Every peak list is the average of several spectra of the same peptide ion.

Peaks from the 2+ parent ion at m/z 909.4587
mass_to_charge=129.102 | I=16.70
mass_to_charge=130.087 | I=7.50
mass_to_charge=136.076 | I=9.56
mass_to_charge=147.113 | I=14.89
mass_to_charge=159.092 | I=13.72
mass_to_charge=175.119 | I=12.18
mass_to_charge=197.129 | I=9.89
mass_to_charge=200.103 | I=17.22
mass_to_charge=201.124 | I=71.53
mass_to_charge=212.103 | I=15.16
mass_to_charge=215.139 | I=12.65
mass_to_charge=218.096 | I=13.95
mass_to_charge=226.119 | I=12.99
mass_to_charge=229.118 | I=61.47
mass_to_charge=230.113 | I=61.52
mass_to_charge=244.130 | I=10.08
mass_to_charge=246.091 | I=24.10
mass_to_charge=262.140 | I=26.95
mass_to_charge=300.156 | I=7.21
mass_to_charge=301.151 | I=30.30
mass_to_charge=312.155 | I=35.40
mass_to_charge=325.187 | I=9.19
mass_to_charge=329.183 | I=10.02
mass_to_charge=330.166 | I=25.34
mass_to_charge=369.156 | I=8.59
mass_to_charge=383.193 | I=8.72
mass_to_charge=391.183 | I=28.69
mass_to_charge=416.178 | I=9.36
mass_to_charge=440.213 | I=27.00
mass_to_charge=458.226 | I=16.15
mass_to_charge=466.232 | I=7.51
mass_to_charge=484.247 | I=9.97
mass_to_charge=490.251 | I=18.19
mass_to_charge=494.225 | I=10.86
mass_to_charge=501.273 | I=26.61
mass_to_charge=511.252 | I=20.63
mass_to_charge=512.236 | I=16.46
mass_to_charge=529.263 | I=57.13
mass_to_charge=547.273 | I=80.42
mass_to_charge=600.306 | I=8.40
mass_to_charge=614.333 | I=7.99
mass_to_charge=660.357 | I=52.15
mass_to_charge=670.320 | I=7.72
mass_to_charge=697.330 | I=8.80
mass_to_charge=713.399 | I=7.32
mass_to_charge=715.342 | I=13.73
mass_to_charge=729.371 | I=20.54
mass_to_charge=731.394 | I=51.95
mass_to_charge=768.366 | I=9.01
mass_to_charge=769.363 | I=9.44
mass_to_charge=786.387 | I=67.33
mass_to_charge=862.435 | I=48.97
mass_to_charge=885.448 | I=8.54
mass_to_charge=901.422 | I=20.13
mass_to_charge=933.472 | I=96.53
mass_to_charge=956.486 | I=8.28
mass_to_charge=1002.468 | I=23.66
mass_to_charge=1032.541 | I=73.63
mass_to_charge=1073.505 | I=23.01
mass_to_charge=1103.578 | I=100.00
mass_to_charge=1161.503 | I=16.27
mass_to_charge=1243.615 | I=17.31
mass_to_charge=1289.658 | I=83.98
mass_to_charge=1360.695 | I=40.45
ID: DLTQAWAVAMALGVEDK
Match probability: 99%
Runners-up: none in contention
Elemental formula: C80H128N20O26S | Calculated mass: 1816.9029 Da | Explained intensity: 81% | Source protein: Thiol:disulfide interchange protein DsbA (dsbA, P0AEG4) | Protein positions: 90-106 | Taxon: Escherichia coli | Stretches of unproven order: D1-L2
Fragment annotation: 147.11 y1; 262.14 y2; 391.18 y3; 490.25 y4; 547.27 y5; 660.36 y6; 731.39 y7; 862.44 y8; 933.47 y9; 1032.54 y10; 1103.58 y11; 1289.66 y12; 1360.70 y13; 229.12 b2; 330.17 b3; 458.23 b4; 529.26 b5; 715.34 b6; 786.39 b7; 885.45 b8; 956.49 b9; 129.10 y1-H2O; 130.09 y1-NH3; 244.13 y2-H2O; 312.16 b3-H2O; 440.21 b4-H2O; 511.25 b5-H2O; 512.24 b5-NH3; 697.33 b6-H2O; 768.37 b7-H2O; 201.12 a2; 501.27 a5; 197.13 internal LT-H2O; 200.10 internal QA; 212.10 internal TQ-H2O; 215.14 internal LT; 230.11 internal TQ; 301.15 internal TQA; 159.09 imm(W)

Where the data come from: Organism(s): Escherichia coli. Fragmented by HCD.